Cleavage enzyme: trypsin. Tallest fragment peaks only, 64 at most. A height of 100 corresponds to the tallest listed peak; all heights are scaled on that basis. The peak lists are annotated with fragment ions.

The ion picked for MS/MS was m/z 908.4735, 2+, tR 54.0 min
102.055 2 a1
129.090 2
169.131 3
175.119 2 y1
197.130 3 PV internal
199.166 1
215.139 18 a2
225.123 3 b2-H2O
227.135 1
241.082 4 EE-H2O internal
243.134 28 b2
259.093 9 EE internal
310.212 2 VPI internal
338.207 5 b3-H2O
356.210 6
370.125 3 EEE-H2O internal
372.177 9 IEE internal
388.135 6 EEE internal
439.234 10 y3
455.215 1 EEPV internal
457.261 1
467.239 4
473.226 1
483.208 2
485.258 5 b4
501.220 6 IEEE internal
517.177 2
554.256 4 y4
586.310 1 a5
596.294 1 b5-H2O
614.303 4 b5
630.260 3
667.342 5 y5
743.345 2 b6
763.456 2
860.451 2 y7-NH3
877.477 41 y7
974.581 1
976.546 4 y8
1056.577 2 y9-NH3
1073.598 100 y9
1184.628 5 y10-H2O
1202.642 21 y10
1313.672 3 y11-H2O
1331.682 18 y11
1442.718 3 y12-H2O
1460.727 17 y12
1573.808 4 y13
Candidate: EIIEEEPVPILDTYR
How sure: 99%
Modifications: none; Chemical formula: C82H130N18O28; Matched intensity: 92%; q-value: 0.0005; Measured neutral mass: 1814.932 Da; Order taken from the database: E1-I2, P9-I10, T13-Y14